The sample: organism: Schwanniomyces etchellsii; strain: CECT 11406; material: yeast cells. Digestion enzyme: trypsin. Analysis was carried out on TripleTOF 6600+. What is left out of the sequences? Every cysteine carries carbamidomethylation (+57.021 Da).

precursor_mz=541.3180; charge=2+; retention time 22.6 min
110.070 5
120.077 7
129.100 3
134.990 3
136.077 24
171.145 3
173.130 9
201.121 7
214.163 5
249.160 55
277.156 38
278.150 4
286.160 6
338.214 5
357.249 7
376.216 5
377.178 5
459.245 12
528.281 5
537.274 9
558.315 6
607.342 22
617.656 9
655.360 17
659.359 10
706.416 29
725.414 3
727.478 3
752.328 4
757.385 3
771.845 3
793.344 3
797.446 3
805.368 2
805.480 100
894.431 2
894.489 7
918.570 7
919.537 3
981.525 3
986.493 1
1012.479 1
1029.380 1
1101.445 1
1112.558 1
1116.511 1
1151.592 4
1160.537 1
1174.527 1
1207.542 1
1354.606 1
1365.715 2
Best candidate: YIVVSYPLK 99%
Modifications: none
Elemental formula: C54H84N10O13
Mass error: -0.4 ppm
Share of listed intensity explained: 59%
Ions assigned:
imm. Y 136.077
a2 249.160
b2 277.156
y3 357.249
y5 607.342
y6 706.416
y7 805.480
y8 918.570